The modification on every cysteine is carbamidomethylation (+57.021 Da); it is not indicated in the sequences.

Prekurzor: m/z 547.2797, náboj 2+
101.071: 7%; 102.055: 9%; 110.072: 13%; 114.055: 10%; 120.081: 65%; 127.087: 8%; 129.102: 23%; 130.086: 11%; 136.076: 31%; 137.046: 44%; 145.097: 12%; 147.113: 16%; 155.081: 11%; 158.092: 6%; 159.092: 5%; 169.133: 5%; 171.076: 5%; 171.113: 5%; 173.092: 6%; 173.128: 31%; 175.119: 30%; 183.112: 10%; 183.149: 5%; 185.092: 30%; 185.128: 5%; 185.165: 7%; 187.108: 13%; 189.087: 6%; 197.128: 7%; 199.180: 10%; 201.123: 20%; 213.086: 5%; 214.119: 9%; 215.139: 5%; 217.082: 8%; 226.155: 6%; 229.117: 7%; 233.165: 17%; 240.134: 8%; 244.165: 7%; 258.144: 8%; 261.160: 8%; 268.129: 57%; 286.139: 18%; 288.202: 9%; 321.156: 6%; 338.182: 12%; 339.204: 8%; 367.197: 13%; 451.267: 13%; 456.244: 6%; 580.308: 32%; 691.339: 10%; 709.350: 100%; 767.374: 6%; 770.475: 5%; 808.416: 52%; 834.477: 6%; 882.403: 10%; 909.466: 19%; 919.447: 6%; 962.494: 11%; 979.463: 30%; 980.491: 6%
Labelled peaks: 102.055 Imm-E, 114.055 b1, 136.076 Imm-Y, 145.097 int AT-CO, 155.081 int AT-H2O, 158.092 y1-NH3, 173.092 int AT, 173.128 int TV-CO, 175.119 y1, 183.112 int TV-H2O, 185.092 b2, 201.123 int TV, 229.117 int VE, 258.144 a3, 268.129 b3-H2O, 286.139 b3, 321.156 y2-NH3, 338.182 y2, 367.197 b4-H2O, 451.267 y3, 580.308 y4, 691.339 y5-H2O, 709.350 y5, 808.416 y6, 909.466 y7, 919.447 b8, 962.494 y8-H2O
Putative peptide: (ac)-AATVEELYR
Reliability: 99%
Competing matches: none
Modifications: acetylation on the N-terminus
Intensity explained: 58%
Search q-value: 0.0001
Source protein: Apoptosis inhibitor 5 (api5, R4GDP5)
Taxon: Danio rerio
Neutral mass: 1092.545 Da
Order not fixed by the main ion series: none

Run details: Species: Danio rerio. Recorded for this sample: material: larval heads. Proteins were proteolysed with trypsin. Run on Q Exactive. These are deconvoluted peaks, so an ion of higher charge, the precursor included, can appear at its 1+ m/z.